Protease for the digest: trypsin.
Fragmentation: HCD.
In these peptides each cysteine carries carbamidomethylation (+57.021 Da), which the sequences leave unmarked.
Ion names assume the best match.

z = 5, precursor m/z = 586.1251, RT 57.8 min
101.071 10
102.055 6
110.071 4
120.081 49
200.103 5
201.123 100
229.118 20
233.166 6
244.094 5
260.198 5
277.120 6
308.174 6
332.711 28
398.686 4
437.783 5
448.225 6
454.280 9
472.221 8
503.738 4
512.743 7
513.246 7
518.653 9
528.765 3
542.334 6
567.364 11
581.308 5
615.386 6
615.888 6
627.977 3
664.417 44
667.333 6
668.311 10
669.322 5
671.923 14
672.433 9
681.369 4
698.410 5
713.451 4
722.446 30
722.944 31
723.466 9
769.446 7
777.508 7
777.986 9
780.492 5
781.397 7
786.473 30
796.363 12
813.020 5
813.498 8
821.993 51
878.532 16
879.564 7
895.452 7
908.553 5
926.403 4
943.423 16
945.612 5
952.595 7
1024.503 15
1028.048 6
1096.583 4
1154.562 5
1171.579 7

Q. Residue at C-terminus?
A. K, lysine.

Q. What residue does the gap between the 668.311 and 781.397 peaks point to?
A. Gap 113.086: leucine or isoleucine (L/I), residue mass 113.084.

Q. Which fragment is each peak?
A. 101.071 is immonium Q, 102.055 is immonium E, 110.071 is immonium H, 120.081 is immonium F, 200.103 is internal AQ, 201.123 is a_2, 229.118 is b_2, 244.094 is internal NE, 260.198 is y_2, 277.120 is internal EF, 308.174 is internal LGH, 332.711 is y_6^2, 437.783 is y_8^2, 448.225 is b_8^2, 454.280 is y_4, 503.738 is b_9-H2O^2, 512.743 is b_9^2, 513.246 is b_9^2 isotope, 567.364 is y_5, 615.386 is y_11^2, 615.888 is y_11^2 isotope, 664.417 is y_6, 668.311 is b_6, 669.322 is b_12-H2O^2, 671.923 is y_12^2, 713.451 is y_13-H2O^2, 722.446 is y_13^2, 722.944 is y_13^2 isotope, 777.508 is y_7, 781.397 is b_7, 786.473 is y_14^2, 813.498 is y_15-NH3^2, 821.993 is y_15^2, 878.532 is y_16^2

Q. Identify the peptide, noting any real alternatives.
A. DLSSHQLNEFLAQTLQRAPLPLGHIK (near certain, 99%)

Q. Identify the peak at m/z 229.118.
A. m/z 229.118 is b_2: the first 2 residues (DL), charge 1+.

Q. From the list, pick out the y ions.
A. y2, y4, y5, y6, y7, y8, y11, y12, y13, y14, y15 and y16.